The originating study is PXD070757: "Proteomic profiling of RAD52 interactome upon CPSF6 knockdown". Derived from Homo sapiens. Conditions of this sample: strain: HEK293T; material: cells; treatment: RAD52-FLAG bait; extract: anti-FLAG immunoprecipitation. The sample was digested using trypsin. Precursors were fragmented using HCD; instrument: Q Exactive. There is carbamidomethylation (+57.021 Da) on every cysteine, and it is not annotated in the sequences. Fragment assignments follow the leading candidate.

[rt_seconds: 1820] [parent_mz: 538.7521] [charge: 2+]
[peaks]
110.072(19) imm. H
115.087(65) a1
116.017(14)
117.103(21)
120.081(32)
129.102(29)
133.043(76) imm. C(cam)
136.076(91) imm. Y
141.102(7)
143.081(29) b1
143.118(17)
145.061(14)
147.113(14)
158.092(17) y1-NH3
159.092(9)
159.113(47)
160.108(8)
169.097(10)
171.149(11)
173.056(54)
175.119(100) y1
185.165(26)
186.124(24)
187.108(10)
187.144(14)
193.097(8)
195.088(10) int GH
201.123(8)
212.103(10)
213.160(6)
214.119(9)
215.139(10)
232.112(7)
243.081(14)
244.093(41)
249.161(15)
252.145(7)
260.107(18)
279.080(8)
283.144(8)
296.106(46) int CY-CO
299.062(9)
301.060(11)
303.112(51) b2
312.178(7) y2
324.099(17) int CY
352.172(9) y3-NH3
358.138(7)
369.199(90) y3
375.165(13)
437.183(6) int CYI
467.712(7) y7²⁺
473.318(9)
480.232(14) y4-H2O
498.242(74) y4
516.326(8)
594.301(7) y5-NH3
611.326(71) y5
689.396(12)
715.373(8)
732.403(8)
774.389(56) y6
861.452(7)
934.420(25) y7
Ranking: {"(+43.01)-VCYIEGHR": "90%"}
Mods: carbamylation on the N-terminus
Precursor mass error: +2.5 ppm
Intensity explained: 59%
Cleavages seen: 7 of 7
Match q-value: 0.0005